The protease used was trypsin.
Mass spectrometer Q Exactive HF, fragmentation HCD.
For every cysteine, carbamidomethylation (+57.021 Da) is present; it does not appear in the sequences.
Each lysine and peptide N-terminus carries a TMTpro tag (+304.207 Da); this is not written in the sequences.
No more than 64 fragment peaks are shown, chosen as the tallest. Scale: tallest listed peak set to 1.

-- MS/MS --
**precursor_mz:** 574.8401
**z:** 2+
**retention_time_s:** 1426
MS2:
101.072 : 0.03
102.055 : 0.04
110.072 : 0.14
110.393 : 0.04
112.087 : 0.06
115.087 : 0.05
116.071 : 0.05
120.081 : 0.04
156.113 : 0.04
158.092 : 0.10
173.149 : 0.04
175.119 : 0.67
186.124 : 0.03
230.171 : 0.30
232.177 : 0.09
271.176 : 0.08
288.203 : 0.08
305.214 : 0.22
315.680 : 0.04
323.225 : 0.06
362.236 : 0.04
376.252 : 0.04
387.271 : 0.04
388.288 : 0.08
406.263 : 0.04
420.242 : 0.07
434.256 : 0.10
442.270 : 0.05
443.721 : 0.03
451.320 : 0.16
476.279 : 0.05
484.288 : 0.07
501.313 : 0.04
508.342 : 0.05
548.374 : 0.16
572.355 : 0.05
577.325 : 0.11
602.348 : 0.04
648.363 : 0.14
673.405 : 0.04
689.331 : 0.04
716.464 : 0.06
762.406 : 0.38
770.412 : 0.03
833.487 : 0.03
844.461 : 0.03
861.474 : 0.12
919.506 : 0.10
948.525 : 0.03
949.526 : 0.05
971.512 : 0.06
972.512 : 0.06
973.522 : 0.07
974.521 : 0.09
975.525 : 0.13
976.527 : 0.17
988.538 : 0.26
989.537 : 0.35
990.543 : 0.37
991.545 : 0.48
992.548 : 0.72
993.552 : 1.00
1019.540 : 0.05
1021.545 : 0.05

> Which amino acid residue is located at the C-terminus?
Arginine [R].

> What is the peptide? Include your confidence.
* GNTANVIR: 0.99

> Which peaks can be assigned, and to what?
112.087 (immonium R-NH3), 158.092 (y1-NH3), 175.119 (y1), 271.176 (y2-NH3), 288.203 (y2), 305.214 (whole tag), 362.236 (b1), 387.271 (y3), 476.279 (b2), 484.288 (y4-NH3), 501.313 (y4), 572.355 (y5), 577.325 (b3), 648.363 (b4), 673.405 (y6), 762.406 (b5), 770.412 (y7-NH3), 861.474 (b6)

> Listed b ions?
b1, b2, b3, b4, b5 and b6.